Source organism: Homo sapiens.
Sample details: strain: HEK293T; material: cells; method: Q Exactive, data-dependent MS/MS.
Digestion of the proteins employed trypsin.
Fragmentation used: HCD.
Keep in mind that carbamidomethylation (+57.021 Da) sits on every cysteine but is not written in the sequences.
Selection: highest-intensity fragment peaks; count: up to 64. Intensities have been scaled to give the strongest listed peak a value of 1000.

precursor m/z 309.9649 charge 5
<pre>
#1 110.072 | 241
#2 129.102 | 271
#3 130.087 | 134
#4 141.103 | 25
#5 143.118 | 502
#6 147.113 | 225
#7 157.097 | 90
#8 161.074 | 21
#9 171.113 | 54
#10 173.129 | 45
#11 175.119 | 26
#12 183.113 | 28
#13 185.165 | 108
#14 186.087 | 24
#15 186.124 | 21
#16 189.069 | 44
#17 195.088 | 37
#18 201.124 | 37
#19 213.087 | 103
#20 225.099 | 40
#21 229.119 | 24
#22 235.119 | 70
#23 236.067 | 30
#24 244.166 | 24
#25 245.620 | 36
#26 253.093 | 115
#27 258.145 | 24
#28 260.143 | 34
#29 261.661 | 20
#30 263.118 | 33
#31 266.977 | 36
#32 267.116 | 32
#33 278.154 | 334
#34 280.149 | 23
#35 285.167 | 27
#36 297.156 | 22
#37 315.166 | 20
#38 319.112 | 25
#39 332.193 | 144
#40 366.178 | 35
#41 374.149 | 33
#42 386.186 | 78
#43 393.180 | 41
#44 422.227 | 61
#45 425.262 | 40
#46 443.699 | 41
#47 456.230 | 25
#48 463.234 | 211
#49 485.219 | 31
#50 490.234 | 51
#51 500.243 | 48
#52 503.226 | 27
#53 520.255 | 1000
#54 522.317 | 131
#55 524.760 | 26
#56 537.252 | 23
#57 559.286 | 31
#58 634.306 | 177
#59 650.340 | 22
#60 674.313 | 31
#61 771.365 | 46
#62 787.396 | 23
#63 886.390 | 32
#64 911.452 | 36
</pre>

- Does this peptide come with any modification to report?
  Modifications to report: none.

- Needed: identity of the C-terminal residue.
  Lysine [K].

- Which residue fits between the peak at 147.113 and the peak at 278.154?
  The gap is 131.041, which matches methionine (M), residue mass 131.040.

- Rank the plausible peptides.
    GLVLDHGARHPDMK | 99%

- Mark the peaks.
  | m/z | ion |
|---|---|
| 143.118 | a2 |
| 278.154 | y2 |
| 129.102 | y1-H2O |
| 110.072 | H immonium |
| 147.113 | y1 |
| 130.087 | y1-NH3 |
| 422.227 | HGAR internal |
| 171.113 | b2 |
| 490.234 | y4 |
| 393.180 | y3 |
| 245.620 | y4^2 |
| 911.452 | y8 |
| 366.178 | LDH internal |
| 260.143 | y2-H2O |
| 285.167 | GAR internal |
| 524.760 | y9^2 |
| 456.230 | y8^2 |

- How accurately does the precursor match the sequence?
  Against the calculated m/z of 309.9649, the error is 0.0 ppm.

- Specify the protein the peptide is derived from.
  T-complex protein 1 subunit zeta (CCT6A, P40227), residues 209 to 222 (other genes whose proteins hold it: 1).

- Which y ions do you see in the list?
  y1, y2, y3, y4, y8 and y9.